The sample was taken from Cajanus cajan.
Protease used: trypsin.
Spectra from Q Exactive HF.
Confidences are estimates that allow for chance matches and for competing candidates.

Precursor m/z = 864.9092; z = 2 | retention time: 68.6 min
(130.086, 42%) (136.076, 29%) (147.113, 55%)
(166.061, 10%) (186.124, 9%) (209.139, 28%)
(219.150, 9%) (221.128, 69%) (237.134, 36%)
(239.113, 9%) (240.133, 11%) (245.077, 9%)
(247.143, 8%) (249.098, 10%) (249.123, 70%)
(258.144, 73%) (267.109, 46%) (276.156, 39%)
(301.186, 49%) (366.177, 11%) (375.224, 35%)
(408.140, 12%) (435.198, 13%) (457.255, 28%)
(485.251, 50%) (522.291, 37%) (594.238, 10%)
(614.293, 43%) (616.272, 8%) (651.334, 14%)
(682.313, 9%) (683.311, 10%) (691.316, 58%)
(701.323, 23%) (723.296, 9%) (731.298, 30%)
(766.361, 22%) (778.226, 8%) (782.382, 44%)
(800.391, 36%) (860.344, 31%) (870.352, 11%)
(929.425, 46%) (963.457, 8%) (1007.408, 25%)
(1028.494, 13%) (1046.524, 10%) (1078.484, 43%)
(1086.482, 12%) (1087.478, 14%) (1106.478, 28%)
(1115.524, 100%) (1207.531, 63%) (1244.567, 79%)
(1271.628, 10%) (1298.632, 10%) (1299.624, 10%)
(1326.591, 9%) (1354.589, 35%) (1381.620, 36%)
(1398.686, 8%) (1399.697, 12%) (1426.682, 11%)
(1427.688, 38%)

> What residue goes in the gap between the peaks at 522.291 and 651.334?
The gap is 129.043, which matches glutamate (E), residue mass 129.043.

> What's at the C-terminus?
That is lysine (K).

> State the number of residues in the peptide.
It contains 14 residues.

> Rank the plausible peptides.
TFVHESVYDEFVEK (0.99)

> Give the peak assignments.
130.086 y1-NH3; 136.076 immonium Y; 147.113 y1; 209.139 internal VH-CO; 219.150 internal FV-CO; 221.128 a2; 237.134 internal VH; 239.113 internal HE-CO; 245.077 internal DE; 247.143 internal FV; 249.098 internal HE-H2O; 249.123 b2; 258.144 y2-H2O; 267.109 internal HE; 276.156 y2; 366.177 internal VHE; 375.224 y3; 408.140 internal YDE; 457.255 a4; 485.251 b4; 522.291 y4; 614.293 b5; 651.334 y5; 682.313 y11-H2O++; 683.311 b6-H2O; 691.316 y11++; 701.323 b6; 766.361 y6; 782.382 b7-H2O; 800.391 b7; 929.425 y7; 963.457 b8; 1028.494 y8; 1078.484 b9; 1115.524 y9; 1207.531 b10; 1244.567 y10; 1326.591 a11; 1354.589 b11; 1381.620 y11

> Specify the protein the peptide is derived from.
aldehyde dehydrogenase (NAD(+)) (KK1_001087, A0A151SJB7), residues 343 to 356.

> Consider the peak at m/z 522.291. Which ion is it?
What appears at m/z 522.291 is y4, namely the last 4 residues (FVEK), charge 1+.

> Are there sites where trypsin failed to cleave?
None present.